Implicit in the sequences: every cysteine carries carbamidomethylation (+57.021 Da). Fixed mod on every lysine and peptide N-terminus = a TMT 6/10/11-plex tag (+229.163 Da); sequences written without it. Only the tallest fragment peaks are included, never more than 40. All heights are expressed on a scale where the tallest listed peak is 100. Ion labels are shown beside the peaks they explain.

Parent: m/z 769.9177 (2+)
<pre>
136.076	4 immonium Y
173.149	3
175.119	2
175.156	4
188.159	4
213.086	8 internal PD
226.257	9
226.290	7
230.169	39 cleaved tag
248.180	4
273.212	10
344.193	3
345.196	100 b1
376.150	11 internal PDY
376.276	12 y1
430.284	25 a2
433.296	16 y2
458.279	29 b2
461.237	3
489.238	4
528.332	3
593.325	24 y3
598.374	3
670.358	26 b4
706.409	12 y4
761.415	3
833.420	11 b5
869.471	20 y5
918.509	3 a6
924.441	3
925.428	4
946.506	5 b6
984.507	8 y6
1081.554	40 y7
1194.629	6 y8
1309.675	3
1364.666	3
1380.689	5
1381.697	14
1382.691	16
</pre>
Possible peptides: {"DIPDYLCGK": "confident, 99%"}
Modifications: only the fixed ones
Molecular formula: C63[13C]8H113N13[15N]2O20S
Error: -0.5 ppm
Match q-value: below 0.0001
Source protein: E3 ubiquitin-protein ligase CHIP (STUB1, Q9UNE7)
Protein's organism: Homo sapiens
Precursor neutral mass: 1537.821 Da

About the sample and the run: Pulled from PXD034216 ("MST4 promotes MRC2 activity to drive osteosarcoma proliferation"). The sample derives from Homo sapiens. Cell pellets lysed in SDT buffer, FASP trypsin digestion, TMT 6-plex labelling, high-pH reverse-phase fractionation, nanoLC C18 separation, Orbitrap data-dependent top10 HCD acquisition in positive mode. Experimental condition: strain: SaOS-2; material: osteosarcoma cells; tmt mix: MST4 overexpression and empty vector control, three replicates each. The protease here was trypsin. Instrument: Orbitrap Fusion, HCD.